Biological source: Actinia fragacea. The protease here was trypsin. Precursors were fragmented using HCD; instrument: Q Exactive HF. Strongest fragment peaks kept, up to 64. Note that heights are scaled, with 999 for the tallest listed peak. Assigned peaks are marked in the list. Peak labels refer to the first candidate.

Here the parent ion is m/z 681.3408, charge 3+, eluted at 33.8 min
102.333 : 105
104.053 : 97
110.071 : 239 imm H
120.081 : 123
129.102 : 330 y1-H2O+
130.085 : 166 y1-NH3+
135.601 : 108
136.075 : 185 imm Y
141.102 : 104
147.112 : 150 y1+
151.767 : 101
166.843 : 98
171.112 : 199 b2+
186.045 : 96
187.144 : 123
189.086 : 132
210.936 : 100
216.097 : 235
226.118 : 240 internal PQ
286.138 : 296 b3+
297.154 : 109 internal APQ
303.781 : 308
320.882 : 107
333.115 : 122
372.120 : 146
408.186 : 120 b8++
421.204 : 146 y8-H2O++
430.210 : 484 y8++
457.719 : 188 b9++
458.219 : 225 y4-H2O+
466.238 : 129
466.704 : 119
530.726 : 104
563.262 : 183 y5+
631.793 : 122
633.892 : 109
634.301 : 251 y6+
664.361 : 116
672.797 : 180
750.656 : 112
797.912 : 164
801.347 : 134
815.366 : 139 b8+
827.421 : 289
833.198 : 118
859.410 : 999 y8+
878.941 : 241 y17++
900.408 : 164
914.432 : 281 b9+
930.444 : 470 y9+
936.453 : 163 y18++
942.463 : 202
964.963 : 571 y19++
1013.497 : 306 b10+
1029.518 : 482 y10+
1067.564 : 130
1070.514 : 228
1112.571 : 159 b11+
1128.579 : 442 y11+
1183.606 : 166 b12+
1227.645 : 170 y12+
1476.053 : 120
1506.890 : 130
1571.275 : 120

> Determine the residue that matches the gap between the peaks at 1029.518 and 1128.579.
The spacing of 99.061 matches valine (V), whose residue mass is 99.068.

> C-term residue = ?
Lysine, i.e. K.

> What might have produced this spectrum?
IGDYGATHVVVAPQASEAEK
Reliability: 0.99
Close rivals: none

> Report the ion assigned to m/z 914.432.
What appears at m/z 914.432 is b9+, namely the first 9 residues (IGDYGATHV), charge 1+.

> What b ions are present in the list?
b2, b3, b8, b9, b10, b11 and b12.